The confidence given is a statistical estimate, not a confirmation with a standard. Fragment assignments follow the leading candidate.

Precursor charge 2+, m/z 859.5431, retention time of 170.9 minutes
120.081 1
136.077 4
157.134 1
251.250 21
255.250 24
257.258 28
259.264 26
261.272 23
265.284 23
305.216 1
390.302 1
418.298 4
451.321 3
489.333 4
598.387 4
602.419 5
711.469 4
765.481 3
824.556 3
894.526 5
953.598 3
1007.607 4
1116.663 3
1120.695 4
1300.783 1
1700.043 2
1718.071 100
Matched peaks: 451.32: y1+ +K[+304.2071], 598.39: y2+ +F, 711.47: y3+ +L, 824.56: y4+ +L, 953.60: y5+ +E, 1116.66: y6+ +Y, 1300.78: y8+ +AI, 418.30: b1+ +[+304.2071]-I, 489.33: b2+ +A, 602.42: b3+ +I, 765.48: b4+ +Y, 894.53: b5+ +E, 1007.61: b6+ +L, 1120.70: b7+ +L, 390.30: a1+, 1718.07: precursor+, 120.08: Imm-F, 136.08: Imm-Y, 305.22: whole tag
Proposed peptides:
#1 [+304.2071]-IAIYELLFK[+304.2071] - secure, 99%
Cleavages seen: 8 of 8; Precursor neutral mass: 1717.072 Da

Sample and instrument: The sample was taken from Cricetulus griseus. Conditions of this sample: run type: fraction series; strain: CHO-K1 GS; material: cells; extract: tryptic peptides, high pH reversed-phase fraction; fraction: fraction 4. Protein cleavage by trypsin. What were the spectra measured on? timsTOF Pro.